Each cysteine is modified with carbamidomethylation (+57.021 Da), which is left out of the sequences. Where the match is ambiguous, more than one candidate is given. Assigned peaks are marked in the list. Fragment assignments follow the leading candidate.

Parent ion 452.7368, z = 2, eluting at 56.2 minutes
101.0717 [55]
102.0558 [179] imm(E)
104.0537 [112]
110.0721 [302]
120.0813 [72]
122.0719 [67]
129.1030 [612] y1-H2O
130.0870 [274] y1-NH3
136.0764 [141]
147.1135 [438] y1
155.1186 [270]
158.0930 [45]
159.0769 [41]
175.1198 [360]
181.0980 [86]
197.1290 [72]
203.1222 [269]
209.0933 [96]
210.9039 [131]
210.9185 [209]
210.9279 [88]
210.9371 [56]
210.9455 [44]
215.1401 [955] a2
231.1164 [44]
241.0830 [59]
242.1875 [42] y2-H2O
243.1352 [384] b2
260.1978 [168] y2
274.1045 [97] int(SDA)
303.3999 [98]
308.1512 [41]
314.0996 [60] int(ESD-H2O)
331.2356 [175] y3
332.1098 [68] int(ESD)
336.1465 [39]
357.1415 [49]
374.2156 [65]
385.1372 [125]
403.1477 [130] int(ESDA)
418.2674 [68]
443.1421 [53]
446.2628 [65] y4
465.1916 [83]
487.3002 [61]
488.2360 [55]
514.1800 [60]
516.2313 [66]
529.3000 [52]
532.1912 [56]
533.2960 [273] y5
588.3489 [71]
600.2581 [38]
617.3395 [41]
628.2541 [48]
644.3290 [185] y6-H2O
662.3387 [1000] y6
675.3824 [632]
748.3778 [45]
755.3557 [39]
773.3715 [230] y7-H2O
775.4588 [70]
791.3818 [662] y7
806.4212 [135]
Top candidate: LEESDALK
How sure: almost certain, 99%
Also possible: nothing close
Backbone bonds with an ion: 7 of 7
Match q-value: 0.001
Order not shown by the fragments: none

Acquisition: Sampled organism(s): Drosophila melanogaster. Peptides were generated by digestion with trypsin. Fragmented by HCD.